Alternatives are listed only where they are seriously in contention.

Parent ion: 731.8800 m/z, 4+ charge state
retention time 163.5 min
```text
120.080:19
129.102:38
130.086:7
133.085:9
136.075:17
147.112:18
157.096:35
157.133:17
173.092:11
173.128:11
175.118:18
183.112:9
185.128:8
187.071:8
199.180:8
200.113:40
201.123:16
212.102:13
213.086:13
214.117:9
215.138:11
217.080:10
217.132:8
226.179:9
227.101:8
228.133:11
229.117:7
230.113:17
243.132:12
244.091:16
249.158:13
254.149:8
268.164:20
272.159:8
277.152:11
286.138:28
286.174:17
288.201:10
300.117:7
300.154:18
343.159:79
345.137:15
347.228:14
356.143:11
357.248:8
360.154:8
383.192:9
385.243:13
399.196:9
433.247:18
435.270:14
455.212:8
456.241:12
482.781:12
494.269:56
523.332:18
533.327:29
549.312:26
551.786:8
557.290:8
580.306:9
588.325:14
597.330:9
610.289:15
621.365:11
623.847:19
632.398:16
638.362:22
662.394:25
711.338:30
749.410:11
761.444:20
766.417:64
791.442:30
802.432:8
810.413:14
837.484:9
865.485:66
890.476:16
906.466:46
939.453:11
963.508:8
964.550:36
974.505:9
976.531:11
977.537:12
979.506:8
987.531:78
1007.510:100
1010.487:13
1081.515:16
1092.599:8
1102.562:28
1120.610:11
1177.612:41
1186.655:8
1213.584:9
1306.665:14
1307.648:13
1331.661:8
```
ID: [Carbamyl]-RPLIDQVVQTALSETQDPEEVSVTVK (confidence 0.99)
Mods: carbamylation on the N-terminus
Species: Homo sapiens
Marked peaks: 147.112 = y1 +K, 347.228 = y3 +TV, 533.327 = y5 +SV, 632.398 = y6 +V, 761.444 = y7 +E, 890.476 = y8 +E, 987.531 = y9 +P, 494.269 = y9²⁺, 1102.562 = y10 +D, 551.786 = y10²⁺, 1331.661 = y12 +TQ, 200.113 = b1 +[Carbamyl]-R, 523.332 = b4 +PLI, 638.362 = b5 +D, 766.417 = b6 +Q, 865.485 = b7 +V, 433.247 = b7²⁺, 964.550 = b8 +V, 482.781 = b8²⁺, 1092.599 = b9 +Q, 597.330 = b10²⁺ +T, 129.102 = y1-H2O, 130.086 = y1-NH3, 215.138 = y4-NH3²⁺, 1213.584 = y11-NH3, 588.325 = b10-H2O²⁺, 623.847 = b11-H2O²⁺, 254.149 = int ALS-H2O, 272.159 = int ALS, 343.159 = int DQV, 345.137 = int TQD, 356.143 = int PEE, 455.212 = int PEEV, 456.241 = int IDQV
Further peaks fit a co-eluting peptide: VSVVPDEVATIAAEVTSFSNR, 3+, precursor 731.04. Ions: 175.118 = y1, 286.174 = b3, 385.243 = b4, 610.289 = y5, 711.338 = y6, 939.453 = y8, 1010.487 = y9

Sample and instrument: Taxonomy: Homo sapiens. Sample details: run type: fraction series; strain: HEK293; material: cells; dose: 1 mg peptide; fraction: 01. The proteins underwent trypsin digestion. The spectra were recorded with HCD fragmentation.